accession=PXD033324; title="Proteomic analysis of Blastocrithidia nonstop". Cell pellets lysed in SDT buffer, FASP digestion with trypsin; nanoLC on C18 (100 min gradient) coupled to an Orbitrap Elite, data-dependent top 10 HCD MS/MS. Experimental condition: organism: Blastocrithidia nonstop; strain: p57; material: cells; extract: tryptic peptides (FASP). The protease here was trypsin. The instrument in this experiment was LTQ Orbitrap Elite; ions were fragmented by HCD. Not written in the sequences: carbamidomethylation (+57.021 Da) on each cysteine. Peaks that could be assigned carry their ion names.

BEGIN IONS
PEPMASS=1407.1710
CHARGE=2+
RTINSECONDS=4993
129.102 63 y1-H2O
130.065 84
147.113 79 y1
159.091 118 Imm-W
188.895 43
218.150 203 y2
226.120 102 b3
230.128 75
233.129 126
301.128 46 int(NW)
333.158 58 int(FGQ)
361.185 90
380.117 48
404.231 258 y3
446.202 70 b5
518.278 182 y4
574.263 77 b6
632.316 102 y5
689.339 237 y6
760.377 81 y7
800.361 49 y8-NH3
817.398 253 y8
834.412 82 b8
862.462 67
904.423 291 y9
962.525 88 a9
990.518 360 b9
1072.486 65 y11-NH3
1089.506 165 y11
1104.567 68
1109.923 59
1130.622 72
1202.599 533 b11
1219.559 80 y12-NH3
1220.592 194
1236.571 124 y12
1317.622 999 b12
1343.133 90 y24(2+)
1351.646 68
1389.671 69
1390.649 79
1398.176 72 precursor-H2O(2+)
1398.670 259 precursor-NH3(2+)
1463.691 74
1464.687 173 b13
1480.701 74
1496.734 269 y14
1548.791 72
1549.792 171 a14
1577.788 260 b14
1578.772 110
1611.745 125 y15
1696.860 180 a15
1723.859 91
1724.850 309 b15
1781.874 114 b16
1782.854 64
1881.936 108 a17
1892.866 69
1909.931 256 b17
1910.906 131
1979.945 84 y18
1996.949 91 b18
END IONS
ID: AGPYGQIFRPDN(deam)FIFGQSGAGNNWAK [uncertain, 50%] or AGPYGQLFRPDN(deam)FIFGQSGAGNNWAK [uncertain, 50%]
Precursor neutral mass: 2812.327 Da